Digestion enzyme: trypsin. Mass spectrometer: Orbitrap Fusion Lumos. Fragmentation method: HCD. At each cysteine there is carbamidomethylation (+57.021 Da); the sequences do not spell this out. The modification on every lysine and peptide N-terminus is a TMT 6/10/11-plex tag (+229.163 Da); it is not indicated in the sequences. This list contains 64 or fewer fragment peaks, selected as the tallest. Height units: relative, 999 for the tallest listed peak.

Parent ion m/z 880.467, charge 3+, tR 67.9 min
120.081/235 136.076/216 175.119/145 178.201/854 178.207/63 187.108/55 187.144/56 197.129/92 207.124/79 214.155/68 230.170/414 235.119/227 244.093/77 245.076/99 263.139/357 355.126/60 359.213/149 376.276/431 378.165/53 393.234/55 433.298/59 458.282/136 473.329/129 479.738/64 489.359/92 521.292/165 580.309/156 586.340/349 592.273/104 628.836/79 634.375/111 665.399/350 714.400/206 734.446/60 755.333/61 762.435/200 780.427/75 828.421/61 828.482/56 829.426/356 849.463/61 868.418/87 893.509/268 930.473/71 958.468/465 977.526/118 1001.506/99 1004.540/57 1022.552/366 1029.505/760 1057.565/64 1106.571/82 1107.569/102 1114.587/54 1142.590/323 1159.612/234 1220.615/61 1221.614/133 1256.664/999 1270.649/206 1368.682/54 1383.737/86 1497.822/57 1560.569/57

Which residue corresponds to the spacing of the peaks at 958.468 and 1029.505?
The gap comes to 71.037. The residue that fits is alanine (A), residue mass 71.037.

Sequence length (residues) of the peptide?
A total of 20 residues.

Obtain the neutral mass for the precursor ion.
The m/z less the proton mass (1.00728), all multiplied by 3, is 2638.379 Da.

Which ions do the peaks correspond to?
136.076 is immonium Y; 175.119 is y1; 207.124 is internal-PH-CO; 230.170 is tag ion; 235.119 is internal-PH; 244.093 is internal-QD; 245.076 is internal-DE; 359.213 is b1; 458.282 is b2; 580.309 is y9 2+; 586.340 is b3; 592.273 is internal-PHELD; 628.836 is y10 2+; 665.399 is y5; 714.400 is b4; 755.333 is internal-PHELDY; 780.427 is y6; 829.426 is b5; 893.509 is y7; 930.473 is a6; 958.468 is b6; 1001.506 is a7; 1004.540 is y8-H2O; 1022.552 is y8; 1029.505 is b7; 1142.590 is b8; 1159.612 is y9; 1256.664 is y10; 1270.649 is b9; 1383.737 is b10

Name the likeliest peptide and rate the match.
EVQQDEALQLPHELDYLTIR 99%

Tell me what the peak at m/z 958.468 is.
m/z 958.468 is due to b6, that is, the first 6 residues (EVQQDE), charge 1+.